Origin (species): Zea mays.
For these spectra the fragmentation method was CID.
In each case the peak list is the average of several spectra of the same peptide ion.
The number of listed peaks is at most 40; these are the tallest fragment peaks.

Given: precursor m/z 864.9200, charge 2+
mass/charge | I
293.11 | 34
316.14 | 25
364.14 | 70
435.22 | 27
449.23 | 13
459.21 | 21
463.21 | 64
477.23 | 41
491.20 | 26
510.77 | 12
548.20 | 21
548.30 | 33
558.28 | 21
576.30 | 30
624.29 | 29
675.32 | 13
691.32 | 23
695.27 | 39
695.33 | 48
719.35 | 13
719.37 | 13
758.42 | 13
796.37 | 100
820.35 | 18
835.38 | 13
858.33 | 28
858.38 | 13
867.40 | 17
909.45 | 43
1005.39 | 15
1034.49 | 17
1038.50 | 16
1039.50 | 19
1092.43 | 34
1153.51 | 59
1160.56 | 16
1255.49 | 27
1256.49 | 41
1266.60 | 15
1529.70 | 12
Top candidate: TVDFIDEITAESNFK (confident, 99%)
Formula: C77H117N17O28 | Calculated mass: 1727.8254 Da | Intensity explained: 60% | Cleavages seen: 8 of 14
Fragment matches:
  624.29 y(5)
  695.33 y(6)
  796.37 y(7)
  909.45 y(8)
  1038.50 y(9)
  1153.51 y(10)
  1266.60 y(11)
  316.14 b(3)
  463.21 b(4)
  576.30 b(5)
  691.32 b(6)
  820.35 b(7)
  1034.49 b(9)
  477.23 y(4)-H2O
  558.28 b(5)-H2O
  435.22 a(4)
  548.30 a(5)
  459.21 int DEIT
  491.20 int DFID
  1039.50 y(9) 13C